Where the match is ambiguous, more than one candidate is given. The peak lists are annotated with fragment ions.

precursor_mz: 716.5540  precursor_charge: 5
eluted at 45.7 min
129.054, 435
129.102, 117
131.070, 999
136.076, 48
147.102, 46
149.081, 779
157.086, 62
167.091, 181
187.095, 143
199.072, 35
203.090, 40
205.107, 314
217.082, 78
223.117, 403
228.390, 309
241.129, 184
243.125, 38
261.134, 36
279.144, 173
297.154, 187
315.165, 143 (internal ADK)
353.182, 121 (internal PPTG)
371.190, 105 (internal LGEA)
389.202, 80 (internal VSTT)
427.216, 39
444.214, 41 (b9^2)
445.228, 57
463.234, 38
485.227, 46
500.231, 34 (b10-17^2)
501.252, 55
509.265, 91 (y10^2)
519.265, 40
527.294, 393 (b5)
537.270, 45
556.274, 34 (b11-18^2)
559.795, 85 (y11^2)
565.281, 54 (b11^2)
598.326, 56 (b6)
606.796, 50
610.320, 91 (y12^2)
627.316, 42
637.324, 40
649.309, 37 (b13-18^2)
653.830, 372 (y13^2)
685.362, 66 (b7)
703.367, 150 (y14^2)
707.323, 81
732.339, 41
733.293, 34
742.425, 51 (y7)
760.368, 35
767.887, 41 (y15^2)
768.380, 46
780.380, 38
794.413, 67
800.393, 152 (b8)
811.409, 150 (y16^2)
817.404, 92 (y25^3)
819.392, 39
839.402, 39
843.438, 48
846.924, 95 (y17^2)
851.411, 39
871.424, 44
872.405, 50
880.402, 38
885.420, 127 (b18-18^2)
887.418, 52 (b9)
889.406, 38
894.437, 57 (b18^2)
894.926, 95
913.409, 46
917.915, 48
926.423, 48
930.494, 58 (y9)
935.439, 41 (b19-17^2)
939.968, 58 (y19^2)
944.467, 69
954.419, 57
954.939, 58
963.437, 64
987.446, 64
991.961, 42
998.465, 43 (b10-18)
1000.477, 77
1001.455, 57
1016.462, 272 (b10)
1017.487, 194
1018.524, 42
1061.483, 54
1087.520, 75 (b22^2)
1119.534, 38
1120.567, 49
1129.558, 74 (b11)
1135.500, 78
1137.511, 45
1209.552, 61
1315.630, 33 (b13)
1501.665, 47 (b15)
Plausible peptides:
1. ARLGEASDSELADADKASVASEVSTTSSTSKPPTGR	confident
Formula: C145H244N44O61 | Precursor mass error: -0.2 ppm | Measured neutral mass: 3577.734 Da | Order not fixed by the main ion series: A1-E5, A12-D13, A14-D15, K16-A17, S28-T29, S30-R36

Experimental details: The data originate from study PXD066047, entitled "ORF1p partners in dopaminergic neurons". The study's record names Homo sapiens and Mus musculus. Lysates of differentiated neurons immunoprecipitated with antibody-coupled magnetic beads (ORF1p or IgG), on-bead trypsin/LysC digestion, C18 StageTip cleanup; nanoLC C18 50 cm, Orbitrap Exploris 480, DDA (LUHMES) or DIA (MN9D). Conditions of this sample: material: differentiated dopaminergic neurons. Proteins were digested with trypsin. Measured on Orbitrap Exploris 480 (HCD).